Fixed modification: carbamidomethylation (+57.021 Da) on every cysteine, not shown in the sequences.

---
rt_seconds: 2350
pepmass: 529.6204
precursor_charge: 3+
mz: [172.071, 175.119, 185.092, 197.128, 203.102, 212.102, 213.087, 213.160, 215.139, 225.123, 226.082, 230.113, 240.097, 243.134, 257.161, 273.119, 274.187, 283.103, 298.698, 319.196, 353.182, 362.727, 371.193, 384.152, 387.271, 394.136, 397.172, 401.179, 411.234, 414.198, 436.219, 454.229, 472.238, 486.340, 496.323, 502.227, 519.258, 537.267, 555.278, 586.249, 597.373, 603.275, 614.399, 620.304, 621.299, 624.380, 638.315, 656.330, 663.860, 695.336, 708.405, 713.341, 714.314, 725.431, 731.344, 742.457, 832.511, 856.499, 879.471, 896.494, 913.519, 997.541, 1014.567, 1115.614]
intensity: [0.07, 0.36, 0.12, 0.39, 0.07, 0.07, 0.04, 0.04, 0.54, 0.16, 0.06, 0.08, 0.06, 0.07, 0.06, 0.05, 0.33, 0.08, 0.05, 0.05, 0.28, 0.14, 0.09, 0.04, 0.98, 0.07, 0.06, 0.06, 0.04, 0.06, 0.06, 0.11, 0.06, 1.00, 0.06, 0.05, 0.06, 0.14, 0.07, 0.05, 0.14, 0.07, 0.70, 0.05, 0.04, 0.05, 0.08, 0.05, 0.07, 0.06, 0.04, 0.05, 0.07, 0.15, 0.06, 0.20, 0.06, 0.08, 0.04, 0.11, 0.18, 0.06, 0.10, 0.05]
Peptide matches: {"EIQTTTGNQQVLVR": "99%"}
Modifications: none | Theoretical neutral mass: 1585.8424 Da | Mass error: -1.9 ppm | Matched intensity: 75% | Bonds covered: 12 of 13 | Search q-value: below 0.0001 | Precursor neutral mass: 1585.839 Da | Stretches of unproven order: E1-I2
Matched peaks:
internal GN	172.071
y(1)	175.119
internal TT-H2O	185.092
internal TT	203.102
internal QT-H2O	212.102
internal VL	213.160
a(2)	215.139
b(2)-H2O	225.123
internal QT	230.113
b(2)	243.134
y(2)-NH3	257.161
internal TGN	273.119
y(2)	274.187
b(3)-H2O	353.182
b(3)	371.193
y(3)	387.271
internal TGNQ	401.179
b(4)-H2O	454.229
b(4)	472.238
y(4)	486.340
b(5)-H2O	555.278
y(5)-NH3	597.373
y(5)	614.399
b(6)-H2O	656.330
y(12)-H2O²⁺	663.860
b(7)-H2O	713.341
y(6)-NH3	725.431
y(6)	742.457
y(7)	856.499
y(8)-NH3	896.494
y(8)	913.519
y(9)-NH3	997.541
y(9)	1014.567
y(10)	1115.614

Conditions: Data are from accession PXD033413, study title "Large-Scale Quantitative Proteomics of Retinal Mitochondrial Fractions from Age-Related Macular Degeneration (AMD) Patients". Sample origin: Homo sapiens. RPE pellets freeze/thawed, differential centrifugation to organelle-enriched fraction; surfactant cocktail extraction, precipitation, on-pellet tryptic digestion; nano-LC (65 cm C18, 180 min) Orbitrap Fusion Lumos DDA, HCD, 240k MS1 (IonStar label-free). Sample conditions: material: retinal pigment epithelium, organelle-enriched fraction; clinical group: early AMD (Minnesota Grading System stage 2). The protease used was trypsin. The mass spectrometer used for acquisition was Orbitrap Fusion Lumos.